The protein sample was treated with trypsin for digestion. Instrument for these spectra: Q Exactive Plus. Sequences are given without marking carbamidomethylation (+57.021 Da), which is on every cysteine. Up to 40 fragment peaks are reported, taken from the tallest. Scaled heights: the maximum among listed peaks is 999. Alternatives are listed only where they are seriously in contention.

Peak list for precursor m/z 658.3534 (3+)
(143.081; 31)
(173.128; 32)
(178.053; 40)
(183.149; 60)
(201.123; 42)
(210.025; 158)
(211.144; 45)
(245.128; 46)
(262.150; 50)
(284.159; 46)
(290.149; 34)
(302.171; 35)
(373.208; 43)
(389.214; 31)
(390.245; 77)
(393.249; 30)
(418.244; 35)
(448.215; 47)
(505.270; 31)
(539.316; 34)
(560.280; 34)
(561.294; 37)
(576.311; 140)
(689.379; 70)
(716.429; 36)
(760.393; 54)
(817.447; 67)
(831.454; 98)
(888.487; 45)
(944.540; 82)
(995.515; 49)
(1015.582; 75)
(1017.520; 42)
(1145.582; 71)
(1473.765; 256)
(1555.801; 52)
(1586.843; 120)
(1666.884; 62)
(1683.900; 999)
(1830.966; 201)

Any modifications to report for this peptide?
No, nothing to report.

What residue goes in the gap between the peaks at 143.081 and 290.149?
Spacing 147.068 -> phenylalanine (F), residue mass 147.068.

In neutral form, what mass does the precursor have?
Result 1972.038 Da; calc: (m/z − 1.00728) × 3.

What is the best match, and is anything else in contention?
AAFPLSLQQEAQIADSRK (confident)

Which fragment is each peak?
143.081 b2 | 173.128 LS-CO internal | 183.149 PL-CO internal | 201.123 LS internal | 211.144 PL internal | 245.128 FP internal | 262.150 a3 | 290.149 b3 | 390.245 y3 | 505.270 y4 | 539.316 PLSLQ internal | 576.311 y5 | 817.447 y7 | 888.487 y8 | 1017.520 y9 | 1145.582 y10 | 1473.765 y13 | 1586.843 y14 | 1666.884 y15-NH3 | 1683.900 y15 | 1830.966 y16

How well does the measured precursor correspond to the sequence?
The m/z should be 658.3532 in theory, so the error is +0.3 ppm.

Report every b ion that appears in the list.
b2 and b3.

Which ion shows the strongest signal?
Identity of m/z 1683.900: y15 - the last 15 residues (PLSLQQEAQIADSRK), charge 1+.

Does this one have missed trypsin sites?
The number of missed sites is 1: after R17.